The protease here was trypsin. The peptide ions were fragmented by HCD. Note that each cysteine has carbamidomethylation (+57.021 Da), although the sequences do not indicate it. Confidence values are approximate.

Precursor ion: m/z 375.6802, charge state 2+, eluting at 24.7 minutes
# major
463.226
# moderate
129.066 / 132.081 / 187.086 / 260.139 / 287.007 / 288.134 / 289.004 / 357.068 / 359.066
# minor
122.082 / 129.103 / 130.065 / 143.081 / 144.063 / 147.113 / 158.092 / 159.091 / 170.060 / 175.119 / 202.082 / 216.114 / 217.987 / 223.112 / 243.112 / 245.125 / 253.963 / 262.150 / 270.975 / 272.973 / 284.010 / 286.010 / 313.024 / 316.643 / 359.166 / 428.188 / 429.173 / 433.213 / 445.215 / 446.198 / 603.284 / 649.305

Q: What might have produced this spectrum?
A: TWSNSR, probability 95%

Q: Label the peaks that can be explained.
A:
463.226: y4
260.139: a2
288.134: b2
649.305: y5
175.119: y1
159.091: imm(W)
445.215: y4-H2O
446.198: y4-NH3
245.125: y2-NH3
316.643: y5-NH3^2
262.150: y2
158.092: y1-NH3
202.082: int SN
223.112: y4-H2O^2
359.166: y3-NH3